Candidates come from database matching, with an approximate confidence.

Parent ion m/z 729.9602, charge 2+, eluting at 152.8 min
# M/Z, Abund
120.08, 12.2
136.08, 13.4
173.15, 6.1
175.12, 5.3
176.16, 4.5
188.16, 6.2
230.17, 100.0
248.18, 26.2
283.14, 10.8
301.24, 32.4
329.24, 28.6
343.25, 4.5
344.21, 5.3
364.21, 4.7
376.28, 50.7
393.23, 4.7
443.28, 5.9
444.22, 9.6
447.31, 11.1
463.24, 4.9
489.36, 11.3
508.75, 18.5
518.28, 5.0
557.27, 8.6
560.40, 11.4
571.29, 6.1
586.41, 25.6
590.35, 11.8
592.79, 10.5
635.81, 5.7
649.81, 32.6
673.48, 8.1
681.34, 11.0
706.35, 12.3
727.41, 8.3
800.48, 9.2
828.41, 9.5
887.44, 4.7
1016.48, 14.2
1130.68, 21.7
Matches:
#1 [TMT6plex]-VPGATMLLAK[TMT6plex] (prob. 99%)
Mods: a TMT 6/10/11-plex tag on the N-terminus and a TMT 6/10/11-plex tag on K10; Chemical formula: C61[13C]8H121N13[15N]2O16S; Calculated monoisotopic mass: 1457.9046 Da; Matched intensity: 46%; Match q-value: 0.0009; From protein: Methylmalonate-semialdehyde/malonate-semialdehyde dehydrogenase [acylating], mitochondrial (ALDH6A1, Q02252); Organism: Homo sapiens; Order taken from the database: P2-M6
Peak assignments: 376.28 (y1), 447.31 (y2), 560.40 (y3), 673.48 (y4), 1130.68 (y9), 329.24 (b1), 301.24 (a1), 571.29 (PGATML internal), 230.17 (whole tag)

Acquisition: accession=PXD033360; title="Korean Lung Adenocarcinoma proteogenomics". This sample is of Homo sapiens origin. Sample details: material: lung tissue; clinical group: never-smoker lung adenocarcinoma without EGFR or ALK alteration; extract: tryptic peptides, high-pH reversed-phase fraction, global proteome; fraction: 5. The peptides result from digestion with trypsin. The measurements used Q Exactive as the mass spectrometer and HCD for fragmentation.